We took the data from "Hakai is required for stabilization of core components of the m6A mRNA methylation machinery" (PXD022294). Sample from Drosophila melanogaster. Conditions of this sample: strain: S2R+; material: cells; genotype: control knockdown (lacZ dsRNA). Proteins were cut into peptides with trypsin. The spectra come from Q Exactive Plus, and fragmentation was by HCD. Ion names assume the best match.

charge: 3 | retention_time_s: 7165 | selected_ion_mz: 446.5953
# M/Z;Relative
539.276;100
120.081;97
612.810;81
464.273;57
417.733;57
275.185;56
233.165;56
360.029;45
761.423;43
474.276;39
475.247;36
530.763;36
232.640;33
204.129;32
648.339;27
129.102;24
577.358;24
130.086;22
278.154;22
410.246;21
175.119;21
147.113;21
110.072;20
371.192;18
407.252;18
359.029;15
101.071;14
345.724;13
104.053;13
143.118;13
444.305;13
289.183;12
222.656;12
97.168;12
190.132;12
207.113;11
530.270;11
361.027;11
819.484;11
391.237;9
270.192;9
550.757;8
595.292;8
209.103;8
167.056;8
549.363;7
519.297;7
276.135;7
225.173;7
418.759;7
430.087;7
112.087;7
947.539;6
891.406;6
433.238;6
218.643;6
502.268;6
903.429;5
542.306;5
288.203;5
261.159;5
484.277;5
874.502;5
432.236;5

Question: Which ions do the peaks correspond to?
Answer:
147.11: y1+
278.15: y2+
391.24: y3+
519.30: y4+
648.34: y5+
761.42: y6+
874.50: y7+
270.19: b2+
407.25: b3+
204.13: b3++
464.27: b4+
232.64: b4++
577.36: b5+
289.18: b5++
345.72: b6++
819.48: b7+
410.25: b7++
947.54: b8+
474.28: b8++
129.10: y1-H2O+
130.09: y1-NH3+
502.27: y4-NH3+
549.36: a5+
371.19: LEQ internal
484.28: ILEQ internal
101.07: Q immonium
104.05: M immonium
110.07: H immonium
112.09: R-NH3 immonium

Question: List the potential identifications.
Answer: RIHGILEQIMK 0.99

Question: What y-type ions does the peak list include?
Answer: y1, y2, y3, y4, y5, y6 and y7.

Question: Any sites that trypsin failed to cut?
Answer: n = 1; after R1.

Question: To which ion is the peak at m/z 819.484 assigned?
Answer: m/z 819.484 is identified as b7+, representing the first 7 residues (RIHGILE), charge 1+.